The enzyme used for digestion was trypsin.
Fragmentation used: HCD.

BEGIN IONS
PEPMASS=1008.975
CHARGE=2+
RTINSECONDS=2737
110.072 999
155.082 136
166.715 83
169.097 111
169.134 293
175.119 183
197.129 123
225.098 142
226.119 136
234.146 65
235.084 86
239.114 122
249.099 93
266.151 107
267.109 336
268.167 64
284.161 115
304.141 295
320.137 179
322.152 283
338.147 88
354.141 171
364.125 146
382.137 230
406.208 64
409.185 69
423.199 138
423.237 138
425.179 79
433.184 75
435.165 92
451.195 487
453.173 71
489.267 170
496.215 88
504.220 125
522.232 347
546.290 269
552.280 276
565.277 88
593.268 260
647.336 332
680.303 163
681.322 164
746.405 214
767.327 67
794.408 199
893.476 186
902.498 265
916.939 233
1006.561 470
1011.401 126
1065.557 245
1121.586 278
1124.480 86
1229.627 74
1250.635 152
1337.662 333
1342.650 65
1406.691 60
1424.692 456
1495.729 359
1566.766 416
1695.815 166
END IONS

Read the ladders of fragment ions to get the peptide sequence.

Precursor m/z = 1008.975, charge = 2+, neutral mass = 2015.935 Da.

y ions in order from the C-terminus, measured from water plus a proton (19.018):
y1 175.119: +156.101 = R
y3 423.237: +248.118 = a gap that may be F + T (this step gives no order)
y4 552.280: +129.043 = E
y5 681.322: +129.042 = E
y6 794.408: +113.086 = L/I
y7 893.476: +99.068 = V
y8 1006.561: +113.085 = L/I
y9 1121.586: +115.025 = D
y10 1250.635: +129.049 = E
y11 1337.662: +87.027 = S
y12 1424.692: +87.030 = S
y13 1495.729: +71.037 = A
y14 1566.766: +71.037 = A
y15 1695.815: +129.049 = E
From the last y ion to the whole peptide (MH+): 321.13 = a gap (residues unknown)

b ladder from the N-terminus, baseline proton = 1.007:
b 322.152: +321.145 = a gap (residues unknown)
b 451.195: +129.043 = E
b 522.232: +71.037 = A
b 593.268: +71.036 = A
b 680.303: +87.035 = S
b 767.327: +87.024 = S
b 1011.401: +244.074 = a gap that may be D + E, or M(+15.99) + P (this step gives no order)
b 1124.480: +113.079 = L/I

The steps fix {321.145}EAASSEDLVLEE{248.118}R, where a mass stands for residues that they leave open. L = Leu or Ile.

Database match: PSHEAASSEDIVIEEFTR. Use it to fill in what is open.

The gap of 321.145 is PSH, calculated 321.144.
The gap of 248.118 is FT, calculated 248.116.
Its calculated mass is 2015.944 Da, and the precursor gives 2015.935.

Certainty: high
Marked peaks:
mz,ion
110.072,Imm-H
451.195,b4
1006.561,y8
1424.692,y12
1566.766,y14
1495.729,y13
522.232,b5
267.109,int. HE
1337.662,y11
304.141,b3-H2O
322.152,b3
1121.586,y9
552.280,y4
593.268,b6
916.939,y16^2
794.408,y6
893.476,y7
175.119,y1
320.137,int. HEA-H2O
354.141,int. SHE
1695.815,y15
681.322,y5
680.303,b7
1250.635,y10
225.098,int. SH
423.237,y3
423.199,a4
1011.401,b10
504.220,b5-H2O
239.114,int. HE-CO
249.099,int. HE-H2O
565.277,a6
338.147,int. HEA
1124.480,b11
425.179,int. SHEA
433.184,b4-H2O
409.185,int. HEAA
767.327,b8
406.208,y3-NH3
1406.691,y12-H2O